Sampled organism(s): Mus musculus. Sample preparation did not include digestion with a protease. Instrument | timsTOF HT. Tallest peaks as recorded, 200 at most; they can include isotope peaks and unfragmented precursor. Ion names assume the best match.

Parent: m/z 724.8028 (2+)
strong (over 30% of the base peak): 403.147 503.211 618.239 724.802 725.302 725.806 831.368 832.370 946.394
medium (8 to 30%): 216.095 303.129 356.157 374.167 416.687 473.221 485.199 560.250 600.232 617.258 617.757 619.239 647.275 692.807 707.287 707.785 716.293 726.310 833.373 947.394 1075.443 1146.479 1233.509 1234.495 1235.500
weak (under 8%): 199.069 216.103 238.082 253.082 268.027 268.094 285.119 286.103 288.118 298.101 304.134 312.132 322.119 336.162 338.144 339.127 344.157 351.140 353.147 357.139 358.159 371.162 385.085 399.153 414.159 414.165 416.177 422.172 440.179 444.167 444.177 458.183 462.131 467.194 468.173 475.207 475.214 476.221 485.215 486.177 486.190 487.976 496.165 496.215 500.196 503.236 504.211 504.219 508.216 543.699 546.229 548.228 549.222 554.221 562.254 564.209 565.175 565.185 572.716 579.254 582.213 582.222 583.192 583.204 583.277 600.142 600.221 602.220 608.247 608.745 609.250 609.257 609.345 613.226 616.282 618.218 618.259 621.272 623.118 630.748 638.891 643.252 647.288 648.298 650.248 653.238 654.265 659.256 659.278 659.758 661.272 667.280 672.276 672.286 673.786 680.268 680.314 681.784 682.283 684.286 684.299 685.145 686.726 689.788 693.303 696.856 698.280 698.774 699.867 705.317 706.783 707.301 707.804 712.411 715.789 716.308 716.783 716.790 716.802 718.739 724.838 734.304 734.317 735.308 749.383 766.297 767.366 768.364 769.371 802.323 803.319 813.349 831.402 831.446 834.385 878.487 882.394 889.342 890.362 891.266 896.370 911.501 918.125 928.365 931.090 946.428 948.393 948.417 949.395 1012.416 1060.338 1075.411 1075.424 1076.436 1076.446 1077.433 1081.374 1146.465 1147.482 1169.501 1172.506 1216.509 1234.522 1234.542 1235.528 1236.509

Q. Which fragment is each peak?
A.
336.162	y3
473.221	y4
560.250	y5
647.288	y6
734.317	y7
831.368	y8
946.394	y9
1075.443	y10
1146.479	y11
1233.509	y12
617.258	y12++
216.095	b2
303.129	b3
374.167	b4
503.211	b5
618.239	b6
802.323	b8
630.748	b12++
659.256	b13++
716.308	y7-H2O
767.366	y8-CH4SO
813.349	y8-H2O
882.394	y9-CH4SO
1169.501	y12-CH4SO
608.247	y12-H2O++
672.286	y13-H2O++
199.069	b2-NH3
285.119	b3-H2O
286.103	b3-NH3
356.157	b4-H2O
357.139	b4-NH3
485.199	b5-H2O
486.190	b5-NH3
600.221	b6-H2O
548.228	b11-H2O++
650.248	b13-H2O++
475.214	a5
692.807	p-CH4SO++
716.293	p-NH3++
724.802	p++
288.118	SAE internal
312.132	SSH internal
403.147	SAED internal
416.177	QSAE internal
496.215	PSSSH internal
643.252	PSSSHM(+15.99) internal
304.134	b3 M+1
504.211	b5 M+1
504.219	b5 M+1
608.745	y12-H2O++ M+1
609.250	y12-H2O++ M+2
617.757	y12++ M+1
618.259	y12++ M+2
619.239	b6 M+1
659.758	b13++ M+1
693.303	p-CH4SO++ M+1
716.790	p-NH3++ M+1
725.302	p++ M+1
725.806	p++ M+2
726.310	p++ M+3
803.319	b8 M+1
832.370	y8 M+1
833.373	y8 M+2
947.394	y9 M+1
948.393	y9 M+2
949.395	y9 M+3
1076.436	y10 M+1
1076.446	y10 M+1
1147.482	y11 M+1
1234.522	y12 M+1
1235.528	y12 M+2

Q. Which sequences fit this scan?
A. {"SQSAEDPSSSHM(+15.99)GI": "98%"}

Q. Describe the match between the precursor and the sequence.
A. That is an error of +1.7 ppm, since the calculated m/z is 724.8015.

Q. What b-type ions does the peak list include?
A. b2, b3, b4, b5, b6, b8, b12 and b13.